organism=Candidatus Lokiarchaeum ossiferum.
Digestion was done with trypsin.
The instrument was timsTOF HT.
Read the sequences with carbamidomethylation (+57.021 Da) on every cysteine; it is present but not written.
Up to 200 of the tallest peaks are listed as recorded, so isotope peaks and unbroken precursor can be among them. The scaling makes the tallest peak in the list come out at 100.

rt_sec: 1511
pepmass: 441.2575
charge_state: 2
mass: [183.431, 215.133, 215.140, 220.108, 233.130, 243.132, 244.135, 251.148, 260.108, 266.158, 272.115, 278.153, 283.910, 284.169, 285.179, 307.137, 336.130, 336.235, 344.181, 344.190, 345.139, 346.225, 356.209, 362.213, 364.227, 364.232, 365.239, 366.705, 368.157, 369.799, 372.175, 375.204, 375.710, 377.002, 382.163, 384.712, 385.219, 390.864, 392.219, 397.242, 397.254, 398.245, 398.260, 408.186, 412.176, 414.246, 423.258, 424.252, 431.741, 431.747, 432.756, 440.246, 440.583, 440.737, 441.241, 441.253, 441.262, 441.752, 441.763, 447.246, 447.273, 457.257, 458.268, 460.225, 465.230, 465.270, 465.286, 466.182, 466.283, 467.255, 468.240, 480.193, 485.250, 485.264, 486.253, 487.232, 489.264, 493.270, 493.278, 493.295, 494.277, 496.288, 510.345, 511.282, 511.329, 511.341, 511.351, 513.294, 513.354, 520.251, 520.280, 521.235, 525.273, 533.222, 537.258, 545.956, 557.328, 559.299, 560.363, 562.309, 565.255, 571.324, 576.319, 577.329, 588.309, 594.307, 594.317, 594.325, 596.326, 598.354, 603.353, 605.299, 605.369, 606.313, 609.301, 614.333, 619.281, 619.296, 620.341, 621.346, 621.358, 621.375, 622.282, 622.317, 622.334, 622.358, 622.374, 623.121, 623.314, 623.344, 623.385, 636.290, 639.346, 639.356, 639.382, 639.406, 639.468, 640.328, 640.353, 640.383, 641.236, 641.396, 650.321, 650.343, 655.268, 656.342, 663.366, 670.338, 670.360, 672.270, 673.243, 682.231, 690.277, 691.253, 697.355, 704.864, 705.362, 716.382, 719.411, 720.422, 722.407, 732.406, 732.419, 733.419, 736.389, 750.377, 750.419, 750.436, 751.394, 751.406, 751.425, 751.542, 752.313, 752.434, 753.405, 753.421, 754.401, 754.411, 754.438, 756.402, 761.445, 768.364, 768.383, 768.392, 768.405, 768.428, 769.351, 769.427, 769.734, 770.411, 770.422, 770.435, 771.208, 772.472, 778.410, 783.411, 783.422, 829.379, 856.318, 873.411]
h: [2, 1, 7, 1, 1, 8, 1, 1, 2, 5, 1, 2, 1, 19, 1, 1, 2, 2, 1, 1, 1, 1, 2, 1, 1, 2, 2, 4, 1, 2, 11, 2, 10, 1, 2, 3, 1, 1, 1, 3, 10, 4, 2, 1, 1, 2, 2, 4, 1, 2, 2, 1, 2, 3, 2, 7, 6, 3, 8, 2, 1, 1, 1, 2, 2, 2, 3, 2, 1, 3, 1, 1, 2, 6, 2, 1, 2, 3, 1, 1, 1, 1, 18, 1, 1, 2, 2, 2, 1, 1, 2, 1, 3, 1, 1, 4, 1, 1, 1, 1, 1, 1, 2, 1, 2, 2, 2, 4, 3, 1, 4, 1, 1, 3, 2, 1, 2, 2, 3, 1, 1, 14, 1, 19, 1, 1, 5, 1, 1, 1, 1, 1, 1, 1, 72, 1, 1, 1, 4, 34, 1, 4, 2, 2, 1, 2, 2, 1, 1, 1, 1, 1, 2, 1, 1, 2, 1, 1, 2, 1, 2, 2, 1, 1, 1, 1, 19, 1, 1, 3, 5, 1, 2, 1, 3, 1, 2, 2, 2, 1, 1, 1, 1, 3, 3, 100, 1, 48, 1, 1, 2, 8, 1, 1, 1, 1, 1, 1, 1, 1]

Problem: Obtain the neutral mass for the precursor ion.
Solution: Evaluating 2 × (m/z − 1.00728) gives 880.500 Da.

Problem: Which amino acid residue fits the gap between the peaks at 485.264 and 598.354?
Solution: The gap comes to 113.090. The residue that fits is leucine or isoleucine (L/I), residue mass 113.084.

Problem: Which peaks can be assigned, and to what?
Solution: 284.169 = y2 +HK | 397.254 = y3 +L | 510.345 = y4 +L | 639.382 = y5 +E | 768.428 = y6 +E | 384.712 = y6^2+ | 243.132 = b2 +IE | 372.175 = b3 +E | 485.264 = b4 +L | 598.354 = b5 +L | 266.158 = y2-18 | 621.375 = y5-18 | 750.419 = y6-18 | 751.406 = y6-17 | 375.710 = y6-18^2+ | 467.255 = b4-18 | 215.140 = a2 | 344.181 = a3 | 441.253 = parent^2+ | 251.148 = int LH | 364.232 = int LLH | 493.278 = int ELLH | 244.135 = b2 M+1 | 398.260 = y3 M+1 | 441.752 = parent^2+ M+1 | 769.427 = y6 M+1

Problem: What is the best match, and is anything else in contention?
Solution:
1. IEELLHK | 0.99

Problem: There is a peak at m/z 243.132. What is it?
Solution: The peak at m/z 243.132 comes from b2, that is, the first 2 residues (IE), charge 1+.

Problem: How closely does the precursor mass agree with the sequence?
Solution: We calculate m/z 441.2582, so the error is -1.6 ppm.